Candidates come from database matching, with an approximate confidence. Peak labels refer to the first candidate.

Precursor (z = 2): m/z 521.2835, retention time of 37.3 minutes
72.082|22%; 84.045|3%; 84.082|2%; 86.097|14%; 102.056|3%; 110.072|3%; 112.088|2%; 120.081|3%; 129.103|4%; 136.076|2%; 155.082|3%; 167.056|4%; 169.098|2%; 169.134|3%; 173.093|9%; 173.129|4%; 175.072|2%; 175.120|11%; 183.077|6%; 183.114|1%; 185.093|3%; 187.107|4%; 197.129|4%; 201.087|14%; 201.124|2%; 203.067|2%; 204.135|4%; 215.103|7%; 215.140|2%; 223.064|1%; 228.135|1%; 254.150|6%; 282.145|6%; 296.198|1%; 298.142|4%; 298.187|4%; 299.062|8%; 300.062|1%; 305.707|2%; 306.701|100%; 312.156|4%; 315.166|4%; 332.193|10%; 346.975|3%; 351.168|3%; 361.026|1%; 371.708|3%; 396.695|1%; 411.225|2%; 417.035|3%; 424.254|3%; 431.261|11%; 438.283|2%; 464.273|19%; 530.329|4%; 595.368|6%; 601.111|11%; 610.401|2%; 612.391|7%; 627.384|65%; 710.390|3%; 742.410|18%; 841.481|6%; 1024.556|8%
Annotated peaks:
mz,ion
72.082,imm. V
84.045,imm. E-H2O
84.082,imm. K-NH3
102.056,a(1)
129.103,y(1)-H2O
173.093,a(2)
183.077,b(2)-H2O
187.107,y(2)-NH3
201.087,b(2)
204.135,y(2)
282.145,b(3)-H2O
296.198,internal PVV
312.156,internal VDP
315.166,y(3)-NH3
332.193,y(3)
371.708,y(7)++
411.225,internal VDPV
424.254,internal PVVQ
431.261,y(4)
530.329,y(5)
627.384,y(6)
742.410,y(7)
841.481,y(8)
Best hit: EAVDPVVQGK, 99%
PTMs: none; Monoisotopic mass: 1040.5502 Da; Precursor error: +2.1 ppm; Cleavages seen: 7 of 9; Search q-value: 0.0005; Residues the ladder does not order: E1-A2, G9-K10

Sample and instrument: The sample was obtained from Homo sapiens. Recorded for this sample: extract: MHC class I immunoprecipitated peptides. Note that the peptides were measured with no protease digestion. MS/MS acquired on orbitrap.